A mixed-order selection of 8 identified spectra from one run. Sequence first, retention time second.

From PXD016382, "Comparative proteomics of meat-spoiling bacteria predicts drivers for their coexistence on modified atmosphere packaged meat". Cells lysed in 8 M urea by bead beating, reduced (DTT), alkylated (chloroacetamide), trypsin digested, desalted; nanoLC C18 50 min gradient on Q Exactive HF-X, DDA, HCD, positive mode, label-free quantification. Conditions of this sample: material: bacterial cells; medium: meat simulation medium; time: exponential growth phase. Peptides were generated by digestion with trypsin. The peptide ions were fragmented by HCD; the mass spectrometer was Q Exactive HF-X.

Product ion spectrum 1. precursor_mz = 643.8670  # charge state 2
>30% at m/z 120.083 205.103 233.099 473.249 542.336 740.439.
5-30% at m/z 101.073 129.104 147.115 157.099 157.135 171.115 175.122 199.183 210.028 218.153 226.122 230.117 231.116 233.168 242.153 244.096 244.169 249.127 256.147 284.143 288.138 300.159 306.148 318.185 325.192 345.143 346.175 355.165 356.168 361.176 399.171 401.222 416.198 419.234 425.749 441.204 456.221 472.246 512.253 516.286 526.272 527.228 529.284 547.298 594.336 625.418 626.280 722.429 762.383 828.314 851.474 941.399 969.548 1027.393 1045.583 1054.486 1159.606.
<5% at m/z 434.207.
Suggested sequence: IGFTQPTPVQAK
Match probability: 99%
Close rivals: none
Annotated peaks:
- imm. Q, 101.073
- imm. F, 120.083
- y1-H2O, 129.104
- y1, 147.115
- b2, 171.115
- y2, 218.153
- GFT-H2O internal, 288.138
- GFT internal, 306.148
- b3, 318.185
- PVQ internal, 325.192
- b4-H2O, 401.222
- b4, 419.234
- y8-H2O++, 425.749
- GFTQ internal, 434.207
- b5-H2O, 529.284
- y5, 542.336
- b5, 547.298
- PTPVQA internal, 594.336
- y7-H2O, 722.429
- y7, 740.439
- y8-NH3, 851.474
- y9, 969.548
RT (min): 40.9

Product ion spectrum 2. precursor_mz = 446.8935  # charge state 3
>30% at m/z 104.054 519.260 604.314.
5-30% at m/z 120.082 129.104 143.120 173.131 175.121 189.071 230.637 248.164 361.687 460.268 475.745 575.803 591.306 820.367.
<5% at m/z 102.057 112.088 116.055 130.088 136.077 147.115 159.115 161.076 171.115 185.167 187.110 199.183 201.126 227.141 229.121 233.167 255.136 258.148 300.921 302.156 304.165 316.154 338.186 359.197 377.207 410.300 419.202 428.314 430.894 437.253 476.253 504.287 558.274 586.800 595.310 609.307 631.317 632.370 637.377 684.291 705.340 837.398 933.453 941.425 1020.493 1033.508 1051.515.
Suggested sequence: MGLSLDFDRER
Match probability: 99%
Close rivals: none
Annotated peaks:
- imm. E, 102.057
- imm. M, 104.054
- imm. R-NH3, 112.088
- imm. F, 120.082
- GL-CO internal, 143.120
- a2, 161.076
- GL internal, 171.115
- LS-CO internal, 173.131
- y1, 175.121
- b2, 189.071
- LS internal, 201.126
- LD internal, 229.121
- y3++, 230.637
- GLS internal, 258.148
- b3, 302.156
- y2, 304.165
- SLD internal, 316.154
- y5++, 361.687
- y6++, 419.202
- y3, 460.268
- y7++, 475.745
- y8++, 519.260
- y4-NH3, 558.274
- y9++, 575.803
- y10-H2O++, 595.310
- y10++, 604.314
- y5-NH3, 705.340
- y6-NH3, 820.367
- y6, 837.398
- y7-NH3, 933.453
- y8-NH3, 1020.493
RT (min): 48.3

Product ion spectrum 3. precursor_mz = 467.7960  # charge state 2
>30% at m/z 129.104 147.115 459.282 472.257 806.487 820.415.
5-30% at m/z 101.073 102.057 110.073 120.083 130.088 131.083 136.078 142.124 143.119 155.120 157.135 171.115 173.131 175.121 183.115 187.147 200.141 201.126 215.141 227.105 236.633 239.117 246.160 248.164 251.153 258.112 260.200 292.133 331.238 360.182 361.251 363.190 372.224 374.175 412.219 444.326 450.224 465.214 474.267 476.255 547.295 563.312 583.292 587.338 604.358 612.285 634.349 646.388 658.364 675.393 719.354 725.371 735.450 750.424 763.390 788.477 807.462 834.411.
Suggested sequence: KAYQLALK
Match probability: 99%
Close rivals: none
Annotated peaks:
- imm. Q, 101.073
- y1-H2O, 129.104
- y1-NH3, 130.088
- imm. Y, 136.078
- y1, 147.115
- b2-NH3, 183.115
- b2, 200.141
- y2, 260.200
- y3, 331.238
- y4, 444.326
- prec-NH3++, 459.282
- AYQL internal, 476.255
- b5, 604.358
- b6-NH3, 658.364
- b6, 675.393
- y6, 735.450
- b7, 788.477
- y7, 806.487
RT (min): 34.7

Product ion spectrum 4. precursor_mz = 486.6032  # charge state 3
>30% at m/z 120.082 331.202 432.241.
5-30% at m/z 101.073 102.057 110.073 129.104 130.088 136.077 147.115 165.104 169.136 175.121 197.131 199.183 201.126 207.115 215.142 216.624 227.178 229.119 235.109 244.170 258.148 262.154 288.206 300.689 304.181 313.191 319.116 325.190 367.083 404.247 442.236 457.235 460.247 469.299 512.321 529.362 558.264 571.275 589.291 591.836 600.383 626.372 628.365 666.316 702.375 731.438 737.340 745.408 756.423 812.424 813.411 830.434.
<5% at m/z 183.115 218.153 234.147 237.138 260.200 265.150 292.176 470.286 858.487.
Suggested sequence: RFQPVQIEEPSK
Match probability: 99%
Close rivals: none
Annotated peaks:
- imm. Q, 101.073
- imm. E, 102.057
- imm. F, 120.082
- y1-H2O, 129.104
- y1-NH3, 130.088
- y1, 147.115
- PV-CO internal, 169.136
- PV internal, 197.131
- b3++, 216.624
- y2, 234.147
- b4++, 265.150
- b2, 304.181
- y3-H2O, 313.191
- QPV internal, 325.190
- y3, 331.202
- a3, 404.247
- b3, 432.241
- y4-H2O, 442.236
- y4, 460.247
- y5-H2O, 571.275
- y5, 589.291
- b5, 628.365
- y6, 702.375
- b6, 756.423
- y7-H2O, 812.424
- y7-NH3, 813.411
- y7, 830.434
RT (min): 38.3

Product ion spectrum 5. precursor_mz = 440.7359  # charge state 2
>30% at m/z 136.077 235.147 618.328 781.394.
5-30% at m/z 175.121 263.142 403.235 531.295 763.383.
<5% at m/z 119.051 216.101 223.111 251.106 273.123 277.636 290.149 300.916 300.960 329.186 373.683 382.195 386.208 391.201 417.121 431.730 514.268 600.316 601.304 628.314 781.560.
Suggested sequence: VYSQLDR
Match probability: 99%
Close rivals: none
Annotated peaks:
- imm. Y, 136.077
- y1, 175.121
- SQ internal, 216.101
- YS-CO internal, 223.111
- a2, 235.147
- YS internal, 251.106
- b2, 263.142
- y2-NH3, 273.123
- y2, 290.149
- SQL internal, 329.186
- y6-H2O++, 382.195
- y3-NH3, 386.208
- y6++, 391.201
- y3, 403.235
- prec-H2O++, 431.730
- y4-NH3, 514.268
- y4, 531.295
- y5-H2O, 600.316
- y5-NH3, 601.304
- y5, 618.328
- y6-H2O, 763.383
- y6, 781.394
RT (min): 29.3

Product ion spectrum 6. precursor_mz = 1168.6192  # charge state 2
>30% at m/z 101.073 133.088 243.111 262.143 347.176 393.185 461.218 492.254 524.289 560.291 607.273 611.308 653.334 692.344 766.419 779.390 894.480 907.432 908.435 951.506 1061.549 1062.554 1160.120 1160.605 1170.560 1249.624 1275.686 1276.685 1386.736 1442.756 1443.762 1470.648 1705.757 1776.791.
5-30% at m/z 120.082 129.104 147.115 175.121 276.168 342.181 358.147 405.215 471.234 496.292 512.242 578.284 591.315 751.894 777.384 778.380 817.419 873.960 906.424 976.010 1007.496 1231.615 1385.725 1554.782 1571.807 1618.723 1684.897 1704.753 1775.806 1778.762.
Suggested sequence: IATTHEIQGPNLPEMLVVMDK
Match probability: 99%
Close rivals: none
Annotated peaks:
- imm. Q, 101.073
- y1-H2O, 129.104
- y1, 147.115
- y2, 262.143
- PEM internal, 358.147
- y3, 393.185
- LPEM internal, 471.234
- y4, 492.254
- a5, 496.292
- b5, 524.289
- b6, 653.334
- b7, 766.419
- b8, 894.480
- b9, 951.506
- y9, 1061.549
- y9 isotope, 1062.554
- b12, 1275.686
- b12 isotope, 1276.685
- y12, 1385.725
- y12 isotope, 1386.736
- y13, 1442.756
RT (min): 58.2

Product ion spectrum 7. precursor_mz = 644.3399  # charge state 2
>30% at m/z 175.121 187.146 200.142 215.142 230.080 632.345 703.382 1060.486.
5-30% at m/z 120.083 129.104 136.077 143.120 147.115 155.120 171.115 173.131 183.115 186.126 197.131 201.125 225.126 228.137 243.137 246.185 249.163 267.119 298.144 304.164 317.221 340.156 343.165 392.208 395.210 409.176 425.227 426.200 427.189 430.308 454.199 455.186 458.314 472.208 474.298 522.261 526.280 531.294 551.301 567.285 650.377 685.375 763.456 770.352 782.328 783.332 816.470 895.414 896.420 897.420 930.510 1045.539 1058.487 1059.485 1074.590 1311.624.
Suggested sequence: ELDNIATNLER
Match probability: 99%
Close rivals: none
Annotated peaks:
- y1, 175.121
- a2, 215.142
- b2-H2O, 225.126
- b2, 243.137
- y2, 304.164
- b3-H2O, 340.156
- LDN internal, 343.165
- b4-H2O, 454.199
- b4-NH3, 455.186
- b4, 472.208
- y4, 531.294
- b5-H2O, 567.285
- y5, 632.345
- y6-H2O, 685.375
- y6, 703.382
- y7, 816.470
- y8, 930.510
- y9, 1045.539
RT (min): 45.3

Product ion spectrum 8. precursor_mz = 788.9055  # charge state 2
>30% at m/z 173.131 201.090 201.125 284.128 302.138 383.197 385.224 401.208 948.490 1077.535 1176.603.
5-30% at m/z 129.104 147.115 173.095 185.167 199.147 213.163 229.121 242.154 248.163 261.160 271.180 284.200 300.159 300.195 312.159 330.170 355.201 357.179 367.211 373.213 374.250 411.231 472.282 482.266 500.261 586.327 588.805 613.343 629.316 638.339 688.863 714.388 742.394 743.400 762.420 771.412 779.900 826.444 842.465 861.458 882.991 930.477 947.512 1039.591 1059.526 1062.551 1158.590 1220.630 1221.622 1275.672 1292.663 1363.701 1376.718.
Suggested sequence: AETVVESFTLDHTK
Match probability: 99%
Close rivals: none
Annotated peaks:
- y1-H2O, 129.104
- y1, 147.115
- a2, 173.095
- TV-CO internal, 173.131
- VV internal, 199.147
- b2, 201.090
- TV internal, 201.125
- VE internal, 229.121
- y2, 248.163
- b3-H2O, 284.128
- TVV internal, 300.195
- b3, 302.138
- ETV-H2O internal, 312.159
- ETV internal, 330.170
- y3-H2O, 367.211
- a4, 373.213
- b4-H2O, 383.197
- y3, 385.224
- b4, 401.208
- b5-H2O, 482.266
- y10++, 588.805
- y5, 613.343
- b6, 629.316
- y11++, 638.339
- y12++, 688.863
- y6, 714.388
- prec-H2O++, 779.900
- y7, 861.458
- y8-H2O, 930.477
- y8, 948.490
- y9-H2O, 1059.526
- y9, 1077.535
- y10-H2O, 1158.590
- y10, 1176.603
- y11, 1275.672
- y12, 1376.718
RT (min): 45.2